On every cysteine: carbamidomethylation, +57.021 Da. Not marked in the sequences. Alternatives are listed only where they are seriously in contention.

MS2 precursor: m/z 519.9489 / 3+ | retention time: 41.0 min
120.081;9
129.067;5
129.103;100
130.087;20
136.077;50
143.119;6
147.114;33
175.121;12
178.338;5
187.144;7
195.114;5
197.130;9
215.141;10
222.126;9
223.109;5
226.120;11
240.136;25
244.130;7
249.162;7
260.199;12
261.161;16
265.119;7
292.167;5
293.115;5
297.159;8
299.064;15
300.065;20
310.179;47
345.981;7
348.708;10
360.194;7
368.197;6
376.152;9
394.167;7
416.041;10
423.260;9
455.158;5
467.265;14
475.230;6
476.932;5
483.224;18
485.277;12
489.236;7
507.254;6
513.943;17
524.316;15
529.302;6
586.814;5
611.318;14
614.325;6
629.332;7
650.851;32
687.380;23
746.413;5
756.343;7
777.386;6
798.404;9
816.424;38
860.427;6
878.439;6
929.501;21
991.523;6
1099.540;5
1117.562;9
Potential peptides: {"EKGADKIEYTIYK": "99%"}
Matched intensity: 70%
Cleavages seen: 11 of 12
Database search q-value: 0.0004
Neutral mass: 1556.825 Da
Peaks accounted for: 129.07 -> int GA; 129.10 -> y1-H2O; 130.09 -> y1-NH3; 136.08 -> Y immonium; 147.11 -> y1; 187.14 -> int TI-CO; 197.13 -> int TI-H2O; 215.14 -> int TI; 240.14 -> b2-H2O; 244.13 -> int DK; 265.12 -> int YT; 292.17 -> y2-H2O; 293.12 -> int EY; 297.16 -> b3-H2O; 310.18 -> y2; 368.20 -> b4-H2O; 376.15 -> int EYT-H2O; 394.17 -> int EYT; 423.26 -> y3; 476.93 -> y12+++; 483.22 -> b5-H2O; 507.25 -> int IEYT; 513.94 -> precursor-H2O+++; 524.32 -> y4; 529.30 -> y8++; 586.81 -> y9++; 611.32 -> b6-H2O; 629.33 -> b6; 650.85 -> y11++; 687.38 -> y5; 798.40 -> y6-H2O; 816.42 -> y6; 929.50 -> y7; 1117.56 -> b10-H2O

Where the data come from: Digest: trypsin. Instrument: Orbitrap Fusion Lumos (fragmentation by HCD).